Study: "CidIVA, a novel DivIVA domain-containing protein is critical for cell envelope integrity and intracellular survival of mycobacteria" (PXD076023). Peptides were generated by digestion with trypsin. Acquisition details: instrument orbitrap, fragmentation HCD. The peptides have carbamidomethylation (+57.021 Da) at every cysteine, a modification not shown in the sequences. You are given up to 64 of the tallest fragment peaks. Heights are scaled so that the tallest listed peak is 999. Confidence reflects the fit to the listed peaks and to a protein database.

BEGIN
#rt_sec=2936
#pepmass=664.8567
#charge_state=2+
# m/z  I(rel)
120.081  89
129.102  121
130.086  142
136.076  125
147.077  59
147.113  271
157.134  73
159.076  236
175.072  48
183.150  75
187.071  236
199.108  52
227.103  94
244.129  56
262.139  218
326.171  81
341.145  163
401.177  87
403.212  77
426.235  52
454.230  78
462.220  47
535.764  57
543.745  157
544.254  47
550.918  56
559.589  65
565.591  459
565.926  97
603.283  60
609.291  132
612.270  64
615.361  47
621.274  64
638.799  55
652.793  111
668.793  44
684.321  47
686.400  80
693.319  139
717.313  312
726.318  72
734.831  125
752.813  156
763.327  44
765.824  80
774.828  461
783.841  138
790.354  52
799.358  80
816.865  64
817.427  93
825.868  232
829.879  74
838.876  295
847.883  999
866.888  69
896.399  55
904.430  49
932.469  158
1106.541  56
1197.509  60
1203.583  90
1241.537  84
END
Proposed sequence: VSPLDMALVPMR 90%
PTMs: none; Chemical formula: C58H101N15O16S2; Theoretical neutral mass: 1327.6992 Da; Backbone bonds with an ion: 5 of 11; Precursor neutral mass: 1327.699 Da; Order taken from the database: V1-L4, L8-V9, P10-R12
Peak annotations:
y3+ 403.212
y5+ 615.361
y6+ 686.400
y7+ 817.427
y8+ 932.469